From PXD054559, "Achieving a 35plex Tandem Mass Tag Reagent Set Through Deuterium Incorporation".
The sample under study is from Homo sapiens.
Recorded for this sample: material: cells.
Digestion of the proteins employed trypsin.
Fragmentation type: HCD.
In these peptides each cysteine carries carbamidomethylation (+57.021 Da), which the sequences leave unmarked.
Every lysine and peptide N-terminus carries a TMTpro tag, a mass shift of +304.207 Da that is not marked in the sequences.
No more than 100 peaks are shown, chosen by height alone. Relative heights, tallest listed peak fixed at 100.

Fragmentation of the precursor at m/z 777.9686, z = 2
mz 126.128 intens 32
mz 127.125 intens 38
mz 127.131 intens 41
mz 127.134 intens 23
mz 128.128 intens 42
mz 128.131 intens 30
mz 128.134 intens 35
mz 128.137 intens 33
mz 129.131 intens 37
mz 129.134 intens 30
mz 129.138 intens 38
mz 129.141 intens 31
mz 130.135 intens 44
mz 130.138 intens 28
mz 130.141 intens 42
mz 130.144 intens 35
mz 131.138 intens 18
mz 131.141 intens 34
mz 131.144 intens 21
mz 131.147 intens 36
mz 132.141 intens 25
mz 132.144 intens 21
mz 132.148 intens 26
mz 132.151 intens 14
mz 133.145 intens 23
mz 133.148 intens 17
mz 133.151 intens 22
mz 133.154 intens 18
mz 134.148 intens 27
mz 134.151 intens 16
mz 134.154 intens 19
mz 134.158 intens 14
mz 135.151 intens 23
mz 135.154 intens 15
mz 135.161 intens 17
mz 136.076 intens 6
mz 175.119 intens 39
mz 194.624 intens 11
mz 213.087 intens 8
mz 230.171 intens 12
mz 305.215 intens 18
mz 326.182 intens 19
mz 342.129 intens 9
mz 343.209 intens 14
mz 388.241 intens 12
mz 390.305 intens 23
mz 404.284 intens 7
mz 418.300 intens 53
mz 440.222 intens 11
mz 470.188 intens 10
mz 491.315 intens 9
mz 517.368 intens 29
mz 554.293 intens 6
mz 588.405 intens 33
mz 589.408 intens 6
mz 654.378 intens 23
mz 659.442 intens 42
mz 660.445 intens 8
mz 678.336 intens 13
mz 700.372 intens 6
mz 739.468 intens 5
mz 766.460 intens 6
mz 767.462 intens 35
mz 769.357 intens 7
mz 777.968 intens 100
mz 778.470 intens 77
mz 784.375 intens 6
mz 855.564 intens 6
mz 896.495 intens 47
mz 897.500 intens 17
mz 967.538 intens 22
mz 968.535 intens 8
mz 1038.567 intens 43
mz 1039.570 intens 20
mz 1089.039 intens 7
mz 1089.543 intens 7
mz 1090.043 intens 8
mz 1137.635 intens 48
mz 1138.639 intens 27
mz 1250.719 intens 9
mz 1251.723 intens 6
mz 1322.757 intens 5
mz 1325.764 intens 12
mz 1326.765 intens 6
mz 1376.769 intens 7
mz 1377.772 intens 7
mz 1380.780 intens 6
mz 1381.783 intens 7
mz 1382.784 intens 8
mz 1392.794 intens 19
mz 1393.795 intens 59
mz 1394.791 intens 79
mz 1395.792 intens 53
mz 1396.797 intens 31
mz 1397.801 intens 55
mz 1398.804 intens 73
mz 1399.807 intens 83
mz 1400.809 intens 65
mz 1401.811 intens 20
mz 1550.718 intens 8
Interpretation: LVAAPVATANPAR
Confidence in the match: high, 99%
Chemical formula: C63[13C]7H120N18[15N]2O19; Intensity explained: 67%
Peak labels:
175.12,y1 +R
343.21,y3 +PA
700.37,y7
896.50,y9 +PV
967.54,y10 +A
1038.57,y11 +A
1137.64,y12 +V
418.30,b1 +L
517.37,b2 +V
588.41,b3 +A
659.44,b4 +A
855.56,b6 +PV
326.18,y3-17
440.22,y4-17
390.31,a1
777.97,precursor^2
554.29,int. PVATAN
305.22,intact tag
126.13,tag reporter
127.13,tag reporter
127.13,tag reporter
127.13,tag reporter
128.13,tag reporter
128.13,tag reporter
128.13,tag reporter
128.14,tag reporter
129.13,tag reporter
129.13,tag reporter
129.14,tag reporter
129.14,tag reporter
130.14,tag reporter
130.14,tag reporter
130.14,tag reporter
130.14,tag reporter
131.14,tag reporter
131.14,tag reporter
131.14,tag reporter
131.15,tag reporter
132.14,tag reporter
132.14,tag reporter
132.15,tag reporter
132.15,tag reporter
133.15,tag reporter
133.15,tag reporter
133.15,tag reporter
133.15,tag reporter
134.15,tag reporter
134.15,tag reporter
134.15,tag reporter
134.16,tag reporter
135.15,tag reporter
135.15,tag reporter
135.16,tag reporter
589.41,b3 M+1
660.45,b4 M+1
778.47,precursor^2 M+1
897.50,y9 M+1
968.54,y10 M+1
1039.57,y11 M+1
1138.64,y12 M+1